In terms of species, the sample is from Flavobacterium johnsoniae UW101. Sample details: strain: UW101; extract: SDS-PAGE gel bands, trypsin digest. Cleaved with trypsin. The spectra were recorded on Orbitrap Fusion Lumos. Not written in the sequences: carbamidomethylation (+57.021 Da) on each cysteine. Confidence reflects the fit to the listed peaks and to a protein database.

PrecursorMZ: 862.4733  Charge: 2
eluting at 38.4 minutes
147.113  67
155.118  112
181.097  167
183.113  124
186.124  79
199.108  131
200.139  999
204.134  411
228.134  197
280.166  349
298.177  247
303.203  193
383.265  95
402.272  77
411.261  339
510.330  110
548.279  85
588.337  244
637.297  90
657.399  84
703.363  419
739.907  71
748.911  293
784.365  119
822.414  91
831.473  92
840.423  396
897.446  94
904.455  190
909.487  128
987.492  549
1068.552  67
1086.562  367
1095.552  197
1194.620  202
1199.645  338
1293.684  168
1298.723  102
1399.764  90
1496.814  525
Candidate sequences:
  NIPTVLVFHN(+0.98)GEVVGK (prob. 0.99)
PTMs: deamidation on N10; Formula: C79H126N20O23; Monoisotopic mass: 1722.9305 Da; Precursor mass error: +0.9 ppm; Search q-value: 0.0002; Source protein: Thioredoxin (Fjoh_1343, A5FK98); Organism: Flavobacterium johnsoniae
Peaks accounted for: 147.113 [y(1)]; 204.134 [y(2)]; 303.203 [y(3)]; 402.272 [y(4)]; 588.337 [y(6)]; 703.363 [y(7)]; 840.423 [y(8)]; 987.492 [y(9)]; 1086.562 [y(10)]; 1199.645 [y(11)]; 1298.723 [y(12)]; 1399.764 [y(13)]; 1496.814 [y(14)]; 748.911 [y(14)^2]; 228.134 [b(2)]; 186.124 [y(2)-H2O]; 822.414 [y(8)-H2O]; 1068.552 [y(10)-H2O]; 739.907 [y(14)-H2O^2]; 200.139 [a(2)]; 181.097 [internal PT-H2O]; 199.108 [internal PT]; 280.166 [internal PTV-H2O]; 298.177 [internal PTV]; 411.261 [internal IPTV]; 510.330 [internal PTVLV]; 657.399 [internal PTVLVF]